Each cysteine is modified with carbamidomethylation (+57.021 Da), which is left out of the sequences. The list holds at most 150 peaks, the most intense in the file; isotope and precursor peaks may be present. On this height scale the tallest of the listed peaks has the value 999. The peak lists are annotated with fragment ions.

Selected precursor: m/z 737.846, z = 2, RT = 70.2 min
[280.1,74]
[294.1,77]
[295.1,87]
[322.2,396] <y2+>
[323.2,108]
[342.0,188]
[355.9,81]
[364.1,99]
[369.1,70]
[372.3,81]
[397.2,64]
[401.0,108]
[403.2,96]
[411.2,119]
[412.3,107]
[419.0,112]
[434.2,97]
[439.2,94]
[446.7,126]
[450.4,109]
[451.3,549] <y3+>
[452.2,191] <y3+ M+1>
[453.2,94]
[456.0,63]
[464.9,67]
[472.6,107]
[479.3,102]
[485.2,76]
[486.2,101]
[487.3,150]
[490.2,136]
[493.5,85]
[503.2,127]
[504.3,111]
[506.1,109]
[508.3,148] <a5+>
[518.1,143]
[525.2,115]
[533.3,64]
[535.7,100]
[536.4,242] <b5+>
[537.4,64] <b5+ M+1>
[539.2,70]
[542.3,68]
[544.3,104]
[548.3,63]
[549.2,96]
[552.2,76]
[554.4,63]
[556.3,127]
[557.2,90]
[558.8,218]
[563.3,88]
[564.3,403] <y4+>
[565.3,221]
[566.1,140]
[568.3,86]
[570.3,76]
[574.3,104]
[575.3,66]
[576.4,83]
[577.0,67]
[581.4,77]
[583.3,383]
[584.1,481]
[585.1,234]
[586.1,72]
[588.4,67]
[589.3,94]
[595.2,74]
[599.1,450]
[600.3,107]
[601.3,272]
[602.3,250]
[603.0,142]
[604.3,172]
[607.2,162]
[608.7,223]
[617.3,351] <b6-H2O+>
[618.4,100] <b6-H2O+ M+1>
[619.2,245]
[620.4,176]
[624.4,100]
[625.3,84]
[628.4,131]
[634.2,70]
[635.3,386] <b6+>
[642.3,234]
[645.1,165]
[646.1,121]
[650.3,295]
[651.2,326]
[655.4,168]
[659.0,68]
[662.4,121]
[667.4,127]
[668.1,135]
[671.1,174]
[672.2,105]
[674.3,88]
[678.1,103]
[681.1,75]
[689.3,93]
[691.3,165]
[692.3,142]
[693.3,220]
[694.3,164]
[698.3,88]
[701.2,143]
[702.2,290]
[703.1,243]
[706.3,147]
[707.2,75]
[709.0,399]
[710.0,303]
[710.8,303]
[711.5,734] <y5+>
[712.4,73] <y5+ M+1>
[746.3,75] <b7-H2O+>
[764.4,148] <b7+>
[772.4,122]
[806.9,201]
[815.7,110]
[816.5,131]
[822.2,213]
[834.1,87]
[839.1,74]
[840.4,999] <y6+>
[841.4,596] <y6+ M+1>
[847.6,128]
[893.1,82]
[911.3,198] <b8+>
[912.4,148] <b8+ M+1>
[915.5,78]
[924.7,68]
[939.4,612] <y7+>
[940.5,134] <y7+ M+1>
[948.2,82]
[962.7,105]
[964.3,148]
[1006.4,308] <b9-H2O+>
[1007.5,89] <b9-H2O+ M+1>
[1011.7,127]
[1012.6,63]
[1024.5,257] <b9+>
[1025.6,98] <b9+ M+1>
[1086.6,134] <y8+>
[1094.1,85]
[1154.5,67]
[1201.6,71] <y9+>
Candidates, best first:
1. GSEDFVEFLEFR (0.99)
Modified residues: none
Molecular formula: C68H95N15O22
Theoretical neutral mass: 1473.6776 Da
Bond coverage: 8 of 11
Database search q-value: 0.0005

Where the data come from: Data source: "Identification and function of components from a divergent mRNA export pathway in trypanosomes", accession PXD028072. Source organism: Trypanosoma cruzi Dm28c. Recorded for this sample: strain: Dm28c; genotype: wild type. The peptides result from digestion with trypsin. Instrument for these spectra: LTQ Orbitrap XL ETD. Expect fragment mass errors of up to 0.5 m/z.